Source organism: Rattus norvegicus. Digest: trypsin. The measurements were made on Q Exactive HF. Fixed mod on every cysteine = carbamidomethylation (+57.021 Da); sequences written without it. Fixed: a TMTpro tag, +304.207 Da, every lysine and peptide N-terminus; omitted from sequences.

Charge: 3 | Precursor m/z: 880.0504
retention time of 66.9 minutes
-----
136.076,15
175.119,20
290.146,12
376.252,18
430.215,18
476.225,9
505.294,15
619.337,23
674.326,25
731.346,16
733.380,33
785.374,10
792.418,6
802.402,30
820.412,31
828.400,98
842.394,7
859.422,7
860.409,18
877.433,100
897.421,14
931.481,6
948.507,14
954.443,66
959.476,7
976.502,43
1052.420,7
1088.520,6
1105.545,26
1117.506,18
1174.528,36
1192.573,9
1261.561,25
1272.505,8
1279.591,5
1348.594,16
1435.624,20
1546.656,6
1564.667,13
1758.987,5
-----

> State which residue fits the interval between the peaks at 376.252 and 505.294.
A difference of 129.042 is observed; it matches glutamate (E), residue mass 129.043.

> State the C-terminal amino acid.
Arginine [R].

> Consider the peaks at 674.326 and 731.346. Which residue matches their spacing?
The gap comes to 57.020. The residue that fits is glycine (G), residue mass 57.021.

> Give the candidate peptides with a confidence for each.
AENNSGVESSSGYGS[Phospho]PGPTWDR, very high, 99%

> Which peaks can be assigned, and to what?
136.076: imm(Y), 175.119: y1, 290.146: y2, 376.252: b1, 476.225: y3, 505.294: b2, 619.337: b3, 674.326: y5, 731.346: y6, 733.380: b4, 792.418: a5, 802.402: b5-H2O, 820.412: b5, 828.400: y7, 859.422: b6-H2O, 860.409: b6-NH3, 877.433: b6, 897.421: y8-H3PO4, 948.507: a7, 954.443: y9-H3PO4, 959.476: b7-NH3, 976.502: b7, 1052.420: y9, 1088.520: b8-NH3, 1105.545: b8, 1117.506: y10-H3PO4, 1174.528: y11-H3PO4, 1192.573: b9, 1261.561: y12-H3PO4, 1272.505: y11, 1348.594: y13-H3PO4, 1435.624: y14-H3PO4, 1564.667: y15-H3PO4